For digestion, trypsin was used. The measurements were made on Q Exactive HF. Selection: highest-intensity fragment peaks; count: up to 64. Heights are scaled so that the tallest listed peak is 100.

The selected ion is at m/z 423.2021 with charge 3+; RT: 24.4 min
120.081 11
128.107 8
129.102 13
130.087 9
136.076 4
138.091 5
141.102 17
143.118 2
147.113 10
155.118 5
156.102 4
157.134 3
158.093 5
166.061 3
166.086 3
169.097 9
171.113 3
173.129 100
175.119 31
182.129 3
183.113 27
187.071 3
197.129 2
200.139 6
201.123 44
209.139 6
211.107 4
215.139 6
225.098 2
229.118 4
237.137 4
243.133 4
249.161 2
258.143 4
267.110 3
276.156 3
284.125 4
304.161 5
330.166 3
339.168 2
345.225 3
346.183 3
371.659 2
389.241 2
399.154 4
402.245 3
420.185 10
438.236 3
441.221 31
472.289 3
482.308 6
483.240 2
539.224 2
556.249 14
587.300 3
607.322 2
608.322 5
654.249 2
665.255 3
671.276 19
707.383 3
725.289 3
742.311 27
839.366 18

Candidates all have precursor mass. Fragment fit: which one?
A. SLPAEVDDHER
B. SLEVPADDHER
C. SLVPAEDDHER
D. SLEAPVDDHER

Best fit: B
Counting the matched b and y ions gives 6 for A, 11 for B, 6 for C and 7 for D.

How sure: 0.99
Labelled peaks: a2 = 173.129, b2 = 201.123, y3 = 441.221, y1 = 175.119, y6 = 742.311, b2-H2O = 183.113, y5 = 671.276, y7 = 839.366, PA-CO internal = 141.102, y4 = 556.249, y7(2+) = 420.185, PA internal = 169.097, LE-CO internal = 215.139, y2 = 304.161, y1-NH3 = 158.093, LE internal = 243.133, PADD internal = 399.154, EV-H2O internal = 211.107, EV internal = 229.118, PAD internal = 284.125, AD internal = 187.071, b3 = 330.166, y6-NH3 = 725.289, PADDHE internal = 665.255, HE internal = 267.110, y6(2+) = 371.659, VP internal = 197.129, y5-NH3 = 654.249, y4-NH3 = 539.224